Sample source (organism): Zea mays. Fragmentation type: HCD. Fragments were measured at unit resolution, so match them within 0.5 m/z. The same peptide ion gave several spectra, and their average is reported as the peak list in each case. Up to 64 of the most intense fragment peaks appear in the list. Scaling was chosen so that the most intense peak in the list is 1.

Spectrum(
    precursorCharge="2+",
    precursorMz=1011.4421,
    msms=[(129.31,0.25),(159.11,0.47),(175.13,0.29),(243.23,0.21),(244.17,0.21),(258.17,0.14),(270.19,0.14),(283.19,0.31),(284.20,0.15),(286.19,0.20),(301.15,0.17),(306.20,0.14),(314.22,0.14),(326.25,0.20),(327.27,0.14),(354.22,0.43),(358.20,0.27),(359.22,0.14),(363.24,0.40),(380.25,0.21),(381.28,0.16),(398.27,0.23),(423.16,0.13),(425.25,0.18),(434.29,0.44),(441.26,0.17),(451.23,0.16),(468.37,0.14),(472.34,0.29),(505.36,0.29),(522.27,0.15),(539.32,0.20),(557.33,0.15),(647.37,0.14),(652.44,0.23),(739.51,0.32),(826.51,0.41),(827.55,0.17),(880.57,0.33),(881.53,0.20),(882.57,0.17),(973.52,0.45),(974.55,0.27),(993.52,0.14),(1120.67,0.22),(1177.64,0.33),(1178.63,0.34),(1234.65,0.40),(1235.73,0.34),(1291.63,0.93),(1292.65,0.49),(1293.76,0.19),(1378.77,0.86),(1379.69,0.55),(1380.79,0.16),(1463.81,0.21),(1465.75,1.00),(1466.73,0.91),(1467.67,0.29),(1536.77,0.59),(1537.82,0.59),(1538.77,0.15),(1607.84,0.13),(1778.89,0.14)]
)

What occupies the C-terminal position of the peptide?
It is arginine (R).

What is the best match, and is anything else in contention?
DQGGGAASSGGGFFSSFAAGMR - firm, 99%

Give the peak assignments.
175.13 -> y(1) | 244.17 -> b(2) | 283.19 -> b(3)-H2O | 301.15 -> b(3) | 306.20 -> y(2) | 358.20 -> b(4) | 363.24 -> y(3) | 398.27 -> b(5)-NH3 | 434.29 -> y(4) | 468.37 -> b(6)-H2O | 505.36 -> y(5) | 539.32 -> b(7)-H2O | 557.33 -> b(7) | 652.44 -> y(6) | 739.51 -> y(7) | 826.51 -> y(8) | 827.55 -> y(8)+i | 973.52 -> y(9) | 974.55 -> y(9)+i | 1120.67 -> y(10) | 1177.64 -> y(11) | 1178.63 -> b(14)-H2O | 1234.65 -> y(12) | 1235.73 -> y(12)+i | 1291.63 -> y(13) | 1292.65 -> y(13)+i | 1378.77 -> y(14) | 1379.69 -> y(14)+i | 1465.75 -> y(15) | 1466.73 -> y(15)+i | 1536.77 -> y(16) | 1537.82 -> y(16)+i | 1607.84 -> y(17) | 1778.89 -> y(20)